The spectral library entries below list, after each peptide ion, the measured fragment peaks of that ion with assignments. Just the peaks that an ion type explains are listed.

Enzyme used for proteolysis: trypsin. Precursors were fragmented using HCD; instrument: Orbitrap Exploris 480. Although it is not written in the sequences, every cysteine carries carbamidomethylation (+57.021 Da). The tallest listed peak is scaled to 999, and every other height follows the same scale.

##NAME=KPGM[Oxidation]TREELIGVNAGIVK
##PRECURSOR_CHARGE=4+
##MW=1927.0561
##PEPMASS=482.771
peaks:
129.102 , 999 y1-H2O
614.821 , 803 b11 2+
529.768 , 797 b9 2+
147.113 , 621 y1
601.366 , 558 y6
473.226 , 437 b8 2+
130.086 , 236 y1-NH3
487.327 , 230 y5
757.453 , 183 y8
721.376 , 180 b13 2+
246.180 , 175 y2
416.289 , 175 y4
664.354 , 151 b12 2+
584.339 , 145 y6-NH3
586.313 , 142 b10 2+
P(correct): 98%